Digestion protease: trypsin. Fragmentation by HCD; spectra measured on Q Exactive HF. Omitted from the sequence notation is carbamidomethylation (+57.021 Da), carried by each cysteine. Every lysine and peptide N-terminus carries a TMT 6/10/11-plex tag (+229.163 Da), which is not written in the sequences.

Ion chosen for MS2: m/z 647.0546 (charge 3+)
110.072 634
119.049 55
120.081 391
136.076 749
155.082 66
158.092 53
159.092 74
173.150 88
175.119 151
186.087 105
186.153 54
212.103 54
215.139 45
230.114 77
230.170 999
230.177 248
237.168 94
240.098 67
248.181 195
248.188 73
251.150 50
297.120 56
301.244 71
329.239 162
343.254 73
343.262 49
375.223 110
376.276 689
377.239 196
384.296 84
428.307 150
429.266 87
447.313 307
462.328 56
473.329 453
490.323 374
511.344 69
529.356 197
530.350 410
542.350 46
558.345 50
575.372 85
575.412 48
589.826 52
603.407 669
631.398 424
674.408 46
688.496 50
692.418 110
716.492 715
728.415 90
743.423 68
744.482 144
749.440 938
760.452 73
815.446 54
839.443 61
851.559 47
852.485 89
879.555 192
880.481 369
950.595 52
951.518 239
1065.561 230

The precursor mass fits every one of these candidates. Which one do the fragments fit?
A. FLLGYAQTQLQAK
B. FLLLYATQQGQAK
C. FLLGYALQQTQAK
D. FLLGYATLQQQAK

Candidate B. Count of matched b and y ions: 6 for A, 10 for B, 6 for C and 6 for D.

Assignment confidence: 0.99
Ion assignments: y1 (376.276), y2 (447.313), y3 (575.372), y5 (760.452), b1 (377.239), b2 (490.323), b3 (603.407), b4 (716.492), b5 (879.555), b6 (950.595), y3-NH3 (558.345), y5-NH3 (743.423), a2 (462.328), a3 (575.412), a4 (688.496), a5 (851.559), imm(F) (120.081), imm(Y) (136.076), tag ion (230.170)